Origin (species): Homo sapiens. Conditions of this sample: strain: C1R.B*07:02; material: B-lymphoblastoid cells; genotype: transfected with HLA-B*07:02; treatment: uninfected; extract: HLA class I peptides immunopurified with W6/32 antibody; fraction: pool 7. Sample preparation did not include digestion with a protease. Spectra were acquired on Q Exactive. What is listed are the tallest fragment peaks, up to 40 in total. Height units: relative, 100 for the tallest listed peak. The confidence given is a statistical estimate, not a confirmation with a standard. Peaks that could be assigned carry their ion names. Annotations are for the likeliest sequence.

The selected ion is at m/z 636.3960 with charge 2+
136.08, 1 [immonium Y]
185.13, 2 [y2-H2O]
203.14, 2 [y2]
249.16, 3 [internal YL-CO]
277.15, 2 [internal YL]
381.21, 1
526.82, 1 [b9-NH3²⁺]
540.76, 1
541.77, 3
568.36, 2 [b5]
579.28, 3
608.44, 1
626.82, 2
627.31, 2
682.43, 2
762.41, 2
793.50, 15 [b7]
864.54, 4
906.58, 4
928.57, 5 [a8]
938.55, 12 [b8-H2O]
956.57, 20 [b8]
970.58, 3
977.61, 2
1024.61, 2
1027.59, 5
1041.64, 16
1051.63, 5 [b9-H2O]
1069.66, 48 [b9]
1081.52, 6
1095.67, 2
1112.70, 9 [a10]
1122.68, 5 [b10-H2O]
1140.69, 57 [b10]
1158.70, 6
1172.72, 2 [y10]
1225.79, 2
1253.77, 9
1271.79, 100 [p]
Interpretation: VPRKSPKYLAL
Match probability: 99%
Mods: none
Formula: C60H102N16O14
Error: +1.0 ppm
Matched intensity: 79%
Backbone bonds with an ion: 6 of 10
Taxon: Homo sapiens
Measured neutral mass: 1270.777 Da
Residues whose order the peaks leave open: P2-S5, P6-K7